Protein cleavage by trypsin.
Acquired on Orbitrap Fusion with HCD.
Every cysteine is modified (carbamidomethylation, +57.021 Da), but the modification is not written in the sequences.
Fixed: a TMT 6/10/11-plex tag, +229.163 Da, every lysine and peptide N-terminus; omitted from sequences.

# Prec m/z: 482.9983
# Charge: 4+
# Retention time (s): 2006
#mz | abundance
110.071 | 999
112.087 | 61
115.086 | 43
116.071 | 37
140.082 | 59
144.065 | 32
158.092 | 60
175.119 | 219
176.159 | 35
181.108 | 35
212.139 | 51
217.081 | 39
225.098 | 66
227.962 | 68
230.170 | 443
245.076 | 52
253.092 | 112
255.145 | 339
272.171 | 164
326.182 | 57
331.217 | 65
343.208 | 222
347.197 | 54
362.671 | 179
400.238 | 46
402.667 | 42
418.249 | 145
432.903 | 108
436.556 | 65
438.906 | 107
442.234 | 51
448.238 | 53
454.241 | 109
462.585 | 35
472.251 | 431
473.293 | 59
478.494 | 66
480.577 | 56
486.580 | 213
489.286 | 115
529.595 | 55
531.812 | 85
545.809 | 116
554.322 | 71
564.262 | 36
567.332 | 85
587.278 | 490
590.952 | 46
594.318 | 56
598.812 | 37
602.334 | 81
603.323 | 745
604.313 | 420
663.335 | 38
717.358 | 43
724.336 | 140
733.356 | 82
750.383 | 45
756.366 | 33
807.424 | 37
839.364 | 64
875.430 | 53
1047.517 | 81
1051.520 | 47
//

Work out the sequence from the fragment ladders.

Precursor (4+) at m/z 482.9983: neutral mass 1927.964 Da.

y series, read from the C-terminus, starting from water plus a proton (19.018):
y1 175.119: +156.101 = R
y2 272.171: +97.052 = P
y3 343.208: +71.037 = A
y4 472.251: +129.043 = E
y5 587.278: +115.027 = D
y6 724.336: +137.058 = H
y7 839.364: +115.028 = D
Last y ion to MH+: 1089.61 = an unread stretch

The b-ion series, read from the N-terminus, with a start of 1.007 (one proton):
b1 331.217: +330.210 = T with the terminal +229.16
b2 418.249: +87.032 = S
b3 489.286: +71.037 = A
b4 604.313: +115.027 = D
b5 733.356: +129.043 = E

The complement of y 839.364 lies 357.26 from b 733.356: K(+229.16)

TSADEKDHDEAPR is the matched peptide, and its calculated mass is 1927.964 Da.

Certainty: 99%
What each peak is: 175.119 -> y1, 272.171 -> y2, 343.208 -> y3, 472.251 -> y4, 587.278 -> y5, 724.336 -> y6, 362.671 -> y6++, 839.364 -> y7, 598.812 -> y8++, 663.335 -> y9++, 756.366 -> y11++, 331.217 -> b1, 418.249 -> b2, 489.286 -> b3, 604.313 -> b4, 733.356 -> b5, 545.809 -> b6++, 603.323 -> b7++, 448.238 -> b8+++, 486.580 -> b9+++, 529.595 -> b10+++, 158.092 -> y1-NH3, 255.145 -> y2-NH3, 326.182 -> y3-NH3, 454.241 -> y4-H2O, 400.238 -> b2-H2O, 594.318 -> b7-H2O++, 478.494 -> p-H2O++++, 217.081 -> internal-DE-CO, 225.098 -> internal-DH-CO, 245.076 -> internal-DE, 253.092 -> internal-DH, 473.293 -> internal-KD, 602.334 -> internal-DEK, 717.358 -> internal-DEKD, 110.071 -> H immonium, 112.087 -> R-NH3 immonium, 230.170 -> tag ion